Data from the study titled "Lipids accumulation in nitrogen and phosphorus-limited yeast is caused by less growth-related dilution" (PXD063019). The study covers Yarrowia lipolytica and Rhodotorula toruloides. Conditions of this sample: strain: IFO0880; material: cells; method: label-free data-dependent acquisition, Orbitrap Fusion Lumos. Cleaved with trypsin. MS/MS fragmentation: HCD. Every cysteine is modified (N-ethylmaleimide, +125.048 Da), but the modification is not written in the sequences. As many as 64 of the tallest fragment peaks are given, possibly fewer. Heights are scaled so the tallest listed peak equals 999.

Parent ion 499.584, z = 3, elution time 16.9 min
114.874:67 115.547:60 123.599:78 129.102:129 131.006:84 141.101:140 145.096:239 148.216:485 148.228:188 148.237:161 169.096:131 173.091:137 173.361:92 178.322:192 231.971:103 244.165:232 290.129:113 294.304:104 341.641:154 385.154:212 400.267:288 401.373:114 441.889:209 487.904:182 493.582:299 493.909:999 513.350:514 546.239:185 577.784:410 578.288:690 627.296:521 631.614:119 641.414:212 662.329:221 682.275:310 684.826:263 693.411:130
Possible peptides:
#1 RSCGH(+15.99)SSQLRPK [tentative, 60%]
Precursor neutral mass: 1495.730 Da
Annotated peaks: 129.102 = y1-18, 244.165 = y2, 341.641 = b5^2, 385.154 = b6^2, 400.267 = y3, 493.582 = prec-18^3, 493.909 = prec-17^3, 513.350 = y4, 627.296 = b10^2, 641.414 = y5, 682.275 = b5